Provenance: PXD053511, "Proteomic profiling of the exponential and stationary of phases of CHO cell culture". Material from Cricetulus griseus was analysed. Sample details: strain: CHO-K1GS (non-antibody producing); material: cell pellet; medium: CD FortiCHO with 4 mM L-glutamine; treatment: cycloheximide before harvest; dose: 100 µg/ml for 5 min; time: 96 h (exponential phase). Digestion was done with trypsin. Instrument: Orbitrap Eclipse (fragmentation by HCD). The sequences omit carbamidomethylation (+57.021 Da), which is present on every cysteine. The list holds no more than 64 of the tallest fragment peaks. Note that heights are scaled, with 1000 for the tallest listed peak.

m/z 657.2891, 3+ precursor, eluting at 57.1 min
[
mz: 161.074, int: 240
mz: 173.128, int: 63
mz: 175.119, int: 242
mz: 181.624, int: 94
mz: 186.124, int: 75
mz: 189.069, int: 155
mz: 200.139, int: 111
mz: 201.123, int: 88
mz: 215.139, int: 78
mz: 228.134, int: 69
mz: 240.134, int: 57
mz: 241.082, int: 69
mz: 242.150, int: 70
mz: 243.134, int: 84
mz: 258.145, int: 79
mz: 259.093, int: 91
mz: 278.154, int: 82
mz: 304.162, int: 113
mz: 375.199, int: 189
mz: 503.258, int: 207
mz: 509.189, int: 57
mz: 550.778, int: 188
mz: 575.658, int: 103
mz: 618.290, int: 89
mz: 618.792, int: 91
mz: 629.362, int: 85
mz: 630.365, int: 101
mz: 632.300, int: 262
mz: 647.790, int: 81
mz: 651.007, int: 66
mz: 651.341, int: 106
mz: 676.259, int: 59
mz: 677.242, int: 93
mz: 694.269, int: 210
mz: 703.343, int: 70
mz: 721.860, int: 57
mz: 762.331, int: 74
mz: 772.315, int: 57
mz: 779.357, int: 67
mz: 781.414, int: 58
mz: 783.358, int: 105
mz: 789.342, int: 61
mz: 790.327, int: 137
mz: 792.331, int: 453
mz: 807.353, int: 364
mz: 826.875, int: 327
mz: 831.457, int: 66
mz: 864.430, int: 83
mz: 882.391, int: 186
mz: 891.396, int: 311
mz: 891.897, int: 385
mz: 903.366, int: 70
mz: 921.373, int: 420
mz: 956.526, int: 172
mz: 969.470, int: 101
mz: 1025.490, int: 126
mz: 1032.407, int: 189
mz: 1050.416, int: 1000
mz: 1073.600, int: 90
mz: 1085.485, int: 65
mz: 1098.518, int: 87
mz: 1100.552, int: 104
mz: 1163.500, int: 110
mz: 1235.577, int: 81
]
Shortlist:
1) YSEEANLIEECEQAER (0.99)
Chemical formula: C80H124N22O34S
Calculated monoisotopic mass: 1968.8371 Da
Mass error: +4.2 ppm
Intensity explained: 52%
Bonds covered: 11 of 15
Protein: ERO1-like protein alpha (Ero1a, A0A8C2LW91)
Position in protein: 120-135
Residues whose order the peaks leave open: Y1-E4, A5-N6
Explained peaks:
y1+	175.12
internal-NL-CO	200.14
internal-IE-CO	215.14
internal-NL	228.13
internal-EE-H2O	241.08
internal-IE	243.13
internal-EE	259.09
y2+	304.16
y3+	375.20
y4+	503.26
b4+	509.19
y5+	632.30
b6-H2O+	676.26
b6-NH3+	677.24
b6+	694.27
a7+	779.36
b7-H2O+	789.34
b7-NH3+	790.33
y6+	792.33
b7+	807.35
y7-H2O+	903.37
y7+	921.37
y8-H2O+	1032.41
y8+	1050.42
y9+	1163.50